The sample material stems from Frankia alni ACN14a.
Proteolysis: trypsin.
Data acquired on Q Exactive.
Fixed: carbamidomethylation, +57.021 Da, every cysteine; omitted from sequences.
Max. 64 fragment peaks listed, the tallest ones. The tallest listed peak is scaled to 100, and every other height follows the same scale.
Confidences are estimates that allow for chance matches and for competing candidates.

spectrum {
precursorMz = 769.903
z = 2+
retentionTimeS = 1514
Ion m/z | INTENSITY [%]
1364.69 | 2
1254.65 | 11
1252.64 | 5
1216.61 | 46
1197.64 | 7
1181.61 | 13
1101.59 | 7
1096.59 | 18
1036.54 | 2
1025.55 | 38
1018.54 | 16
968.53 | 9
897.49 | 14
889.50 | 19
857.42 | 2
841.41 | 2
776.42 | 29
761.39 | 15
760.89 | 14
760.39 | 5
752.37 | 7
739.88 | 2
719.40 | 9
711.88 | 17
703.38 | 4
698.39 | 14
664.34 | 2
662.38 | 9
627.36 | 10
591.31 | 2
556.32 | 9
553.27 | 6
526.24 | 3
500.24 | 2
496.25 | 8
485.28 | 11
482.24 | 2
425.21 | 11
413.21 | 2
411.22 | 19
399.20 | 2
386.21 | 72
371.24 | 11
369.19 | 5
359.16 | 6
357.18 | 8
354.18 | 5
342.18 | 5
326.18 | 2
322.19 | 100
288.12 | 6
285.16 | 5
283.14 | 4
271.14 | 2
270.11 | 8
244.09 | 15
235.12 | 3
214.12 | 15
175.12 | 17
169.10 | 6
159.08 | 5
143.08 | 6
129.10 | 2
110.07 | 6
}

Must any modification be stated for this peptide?
None to report.

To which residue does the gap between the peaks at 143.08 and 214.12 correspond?
The two peaks differ by 71.04; this matches alanine (A), residue mass 71.04.

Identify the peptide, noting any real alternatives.
  AAAAGTAGAQAAAAVPGGR	99%

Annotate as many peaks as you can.
b2 = 143.08 | y1 = 175.12 | b3 = 214.12 | int. AQA = 271.14 | b4 = 285.16 | b5 = 342.18 | y4-NH3 = 369.19 | y4 = 386.21 | b6-H2O = 425.21 | y5 = 485.28 | b7-H2O = 496.25 | b8-H2O = 553.27 | y6 = 556.32 | y7 = 627.36 | y8 = 698.39 | b10-H2O = 752.37 | precursor-NH3++ = 761.39 | b11 = 841.41 | y10 = 897.49 | y11 = 968.53 | y12 = 1025.55 | y13 = 1096.59 | y14 = 1197.64 | y15 = 1254.65 | b18 = 1364.69
Probable co-eluting peptide: ASEAYELGGPGHPVR [z=2] - b2 = 159.08 | b3 = 288.12 | b4 = 359.16 | y3 = 371.24 | y6 = 662.38 | y7 = 719.40 | y8 = 776.42 | y9 = 889.50 | y10 = 1018.54 | y11 = 1181.61 | y12 = 1252.64